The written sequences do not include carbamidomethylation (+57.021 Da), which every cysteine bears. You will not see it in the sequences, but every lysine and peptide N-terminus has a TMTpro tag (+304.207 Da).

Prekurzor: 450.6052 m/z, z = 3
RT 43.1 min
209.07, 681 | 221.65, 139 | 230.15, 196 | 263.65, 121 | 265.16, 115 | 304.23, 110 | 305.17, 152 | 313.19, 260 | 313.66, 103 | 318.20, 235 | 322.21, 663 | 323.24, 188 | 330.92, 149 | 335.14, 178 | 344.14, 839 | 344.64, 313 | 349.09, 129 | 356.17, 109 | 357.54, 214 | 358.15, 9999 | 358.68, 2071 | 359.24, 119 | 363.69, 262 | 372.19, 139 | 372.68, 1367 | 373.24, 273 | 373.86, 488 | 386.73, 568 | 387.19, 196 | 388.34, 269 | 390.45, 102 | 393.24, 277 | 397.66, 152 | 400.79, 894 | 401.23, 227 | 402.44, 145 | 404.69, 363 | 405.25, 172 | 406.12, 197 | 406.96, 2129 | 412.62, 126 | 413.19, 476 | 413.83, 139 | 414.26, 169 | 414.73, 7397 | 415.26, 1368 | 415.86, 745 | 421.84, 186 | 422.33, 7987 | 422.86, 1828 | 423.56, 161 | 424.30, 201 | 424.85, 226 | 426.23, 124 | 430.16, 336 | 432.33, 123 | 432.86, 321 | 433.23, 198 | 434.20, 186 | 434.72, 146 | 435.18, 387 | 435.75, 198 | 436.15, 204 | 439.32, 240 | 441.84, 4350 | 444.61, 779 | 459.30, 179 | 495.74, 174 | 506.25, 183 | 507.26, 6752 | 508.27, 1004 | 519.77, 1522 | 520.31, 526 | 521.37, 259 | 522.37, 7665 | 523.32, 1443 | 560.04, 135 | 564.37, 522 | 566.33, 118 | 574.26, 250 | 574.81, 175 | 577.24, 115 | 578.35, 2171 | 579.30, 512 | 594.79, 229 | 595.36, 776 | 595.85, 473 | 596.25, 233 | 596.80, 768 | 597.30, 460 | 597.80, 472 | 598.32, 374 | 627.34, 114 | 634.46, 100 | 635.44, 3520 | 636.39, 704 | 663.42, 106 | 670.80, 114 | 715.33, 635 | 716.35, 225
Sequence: SDAHLAK
Assignment confidence: likely
Not ruled out: none
Explained peaks: b4++ 358.15, b5++ 414.73, y5++ 422.33, b2 507.26, b2 isotope 508.27, y2 522.37, y2 isotope 523.32, b3 578.35, b3 isotope 579.30, y3 635.44, y3 isotope 636.39, b4 715.33, b4 isotope 716.35

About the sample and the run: organism=Streptomyces formicae. Digestion enzyme: trypsin. Acquired on Orbitrap Eclipse with CID. Fragments were measured at unit resolution, so match them within 0.5 m/z.